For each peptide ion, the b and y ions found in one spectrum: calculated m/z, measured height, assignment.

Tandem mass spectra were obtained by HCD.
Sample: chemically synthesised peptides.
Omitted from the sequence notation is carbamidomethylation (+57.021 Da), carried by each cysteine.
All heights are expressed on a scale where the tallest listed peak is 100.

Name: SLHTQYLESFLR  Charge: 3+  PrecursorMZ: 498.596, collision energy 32
175.119 = 24 [y1]
201.123 = 2 [b2]
218.139 = 3 [y3++]
261.655 = 2 [y4++]
284.148 = 2 [b5++]
288.203 = 18 [y2]
338.182 = 11 [b3]
365.680 = 5 [b6++]
422.222 = 2 [b7++]
435.271 = 18 [y3]
439.230 = 9 [b4]
522.303 = 81 [y4]
567.289 = 35 [b5]
651.346 = 100 [y5]
730.352 = 48 [b6]
764.430 = 15 [y6]
843.436 = 7 [b7]
927.493 = 2 [y7]
972.479 = 2 [b8]

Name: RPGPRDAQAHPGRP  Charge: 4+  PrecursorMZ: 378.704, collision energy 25
116.071 = 1 [y1]
213.627 = 48 [y4++]
254.161 = 6 [b2]
282.156 = 3 [y5++]
311.183 = 6 [b3]
329.193 = 16 [y3]
340.185 = 5 [b6++]
362.857 = 20 [b10+++]
375.704 = 2 [b7++]
417.222 = 2 [y8++]
426.246 = 100 [y4]
439.733 = 20 [b8++]
452.569 = 7 [y13+++]
466.248 = 2 [b13+++]
474.736 = 2 [y9++]
475.252 = 65 [b9++]
543.781 = 26 [b10++]
563.305 = 2 [y5]
678.350 = 3 [y13++]

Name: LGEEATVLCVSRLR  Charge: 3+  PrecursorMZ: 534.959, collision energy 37
171.113 = 20 [b2]
175.119 = 18 [y1]
288.203 = 4 [y2]
300.155 = 6 [b3]
395.721 = 5 [y6++]
452.263 = 18 [y7++]
501.797 = 16 [y8++]
531.336 = 3 [y4]
552.321 = 28 [y9++]
587.840 = 48 [y10++]
630.405 = 3 [y5]
652.361 = 41 [y11++]
716.882 = 25 [y12++]
745.393 = 100 [y13++]
790.435 = 7 [y6]
903.519 = 6 [y7]
1002.588 = 2 [y8]
1103.635 = 1 [y9]

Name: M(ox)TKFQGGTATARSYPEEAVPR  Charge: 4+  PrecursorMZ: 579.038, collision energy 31
175.119 = 19 [y1]
249.090 = 7 [b2]
272.172 = 36 [y2]
371.240 = 14 [y3]
399.211 = 29 [y7++]
442.277 = 57 [y4]
524.254 = 7 [b4]
571.320 = 60 [y5]
637.828 = 31 [y11++]
646.322 = 5 [y18+++]
677.333 = 10 [b13++]
688.352 = 100 [y12++]
700.362 = 24 [y6]
723.870 = 64 [y13++]
758.864 = 21 [b14++]
766.355 = 10 [b7]
774.394 = 26 [y14++]
797.415 = 14 [y7]
802.905 = 12 [y15++]
831.416 = 26 [y16++]
867.403 = 5 [b8]
871.912 = 7 [b16++]
895.445 = 5 [y17++]
960.479 = 5 [y8]
968.979 = 7 [y18++]

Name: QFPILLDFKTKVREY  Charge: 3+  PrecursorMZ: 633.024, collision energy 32
182.081 = 31 [y1]
276.134 = 12 [b2]
373.187 = 1 [b3]
398.222 = 1 [y6++]
462.269 = 3 [y7++]
467.225 = 5 [y3]
535.803 = 27 [y8++]
566.293 = 7 [y4]
593.317 = 12 [y9++]
649.859 = 21 [y10++]
694.388 = 7 [y5]
706.401 = 50 [y11++]
762.943 = 21 [y12++]
795.436 = 23 [y6]
811.469 = 100 [y13++]
885.003 = 2 [y14++]
923.531 = 7 [y7]
1070.599 = 6 [y8]
1185.626 = 6 [y9]
1298.710 = 5 [y10]
1411.794 = 3 [y11]